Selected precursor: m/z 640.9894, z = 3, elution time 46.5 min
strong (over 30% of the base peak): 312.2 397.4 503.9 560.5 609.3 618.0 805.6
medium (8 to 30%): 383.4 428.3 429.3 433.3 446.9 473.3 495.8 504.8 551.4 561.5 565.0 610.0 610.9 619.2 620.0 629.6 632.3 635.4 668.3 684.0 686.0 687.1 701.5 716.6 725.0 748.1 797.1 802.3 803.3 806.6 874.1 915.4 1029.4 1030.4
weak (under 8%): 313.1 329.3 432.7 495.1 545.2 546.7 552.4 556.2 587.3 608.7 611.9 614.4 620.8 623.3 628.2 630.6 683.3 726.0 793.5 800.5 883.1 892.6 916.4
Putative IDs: {"[+229.1629]-LAHGGQVNLDMEDHR": 0.99}
Elemental formula: C77[13C]4H130N25[15N]O26S; Calculated monoisotopic mass: 1919.9475 Da; Precursor error: -0.6 ppm; Intensity explained: 46%; Backbone bonds with an ion: 10 of 14; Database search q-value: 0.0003; Protein: NSFL1 cofactor p47 (NSFL1C, Q9UNZ2); Position in protein: 225-239; Protein's organism: Homo sapiens; Residues whose order the peaks leave open: L1-H3, G4-Q6
Identified fragments: 312.2 (y2), 556.2 (y4), 802.3 (y6), 915.4 (y7), 1029.4 (y8), 565.0 (y9(2+)), 686.0 (y12(2+)), 551.4 (b3), 793.5 (b6), 397.4 (b6(2+)), 892.6 (b7), 446.9 (b7(2+)), 503.9 (b8(2+)), 560.5 (b9(2+)), 618.0 (b10(2+)), 683.3 (b11(2+)), 748.1 (b12(2+)), 805.6 (b13(2+)), 874.1 (b14(2+)), 803.3 (y6 13C), 1030.4 (y8 13C)

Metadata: The biological material was derived from Homo sapiens. Conditions of this sample: fraction: 18. Digest: trypsin. Acquisition details: instrument Orbitrap Fusion Lumos, fragmentation CID. Fragment m/z values are accurate only to about 0.5.